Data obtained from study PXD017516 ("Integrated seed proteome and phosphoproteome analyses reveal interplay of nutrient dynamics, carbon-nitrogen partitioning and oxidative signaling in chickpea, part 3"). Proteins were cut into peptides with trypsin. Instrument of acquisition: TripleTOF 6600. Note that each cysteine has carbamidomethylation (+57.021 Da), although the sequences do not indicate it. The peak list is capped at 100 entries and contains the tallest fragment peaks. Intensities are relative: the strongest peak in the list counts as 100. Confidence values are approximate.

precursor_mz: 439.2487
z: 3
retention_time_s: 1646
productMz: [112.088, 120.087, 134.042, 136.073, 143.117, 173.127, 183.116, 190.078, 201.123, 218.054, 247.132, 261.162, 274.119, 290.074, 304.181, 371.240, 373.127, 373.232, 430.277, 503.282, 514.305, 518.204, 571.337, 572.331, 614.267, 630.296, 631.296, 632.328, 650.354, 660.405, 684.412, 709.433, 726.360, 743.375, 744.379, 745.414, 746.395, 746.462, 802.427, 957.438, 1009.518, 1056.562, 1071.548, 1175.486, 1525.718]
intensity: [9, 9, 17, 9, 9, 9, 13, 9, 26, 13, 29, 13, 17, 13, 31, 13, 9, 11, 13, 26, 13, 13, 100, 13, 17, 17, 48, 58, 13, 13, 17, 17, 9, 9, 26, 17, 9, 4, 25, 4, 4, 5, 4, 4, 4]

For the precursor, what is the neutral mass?
1314.724 Da, which is the difference m/z − 1.00728 multiplied by 3.

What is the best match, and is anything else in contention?
RFPIGLEDQIK 98%

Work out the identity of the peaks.
R-NH3 immonium at 112.088 | b2 at 304.181 | a3 at 373.232 | y4 at 503.282 | b4 at 514.305 | b5 at 571.337 | y5 at 632.328 | b6 at 684.412 | y6 at 745.414 | y7 at 802.427 | b9 at 1056.562

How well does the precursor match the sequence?
Calculated m/z 439.2505 implies an error of -4.0 ppm.

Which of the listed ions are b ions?
b2, b4, b5, b6 and b9.

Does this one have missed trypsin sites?
Missed sites: 1, after R1.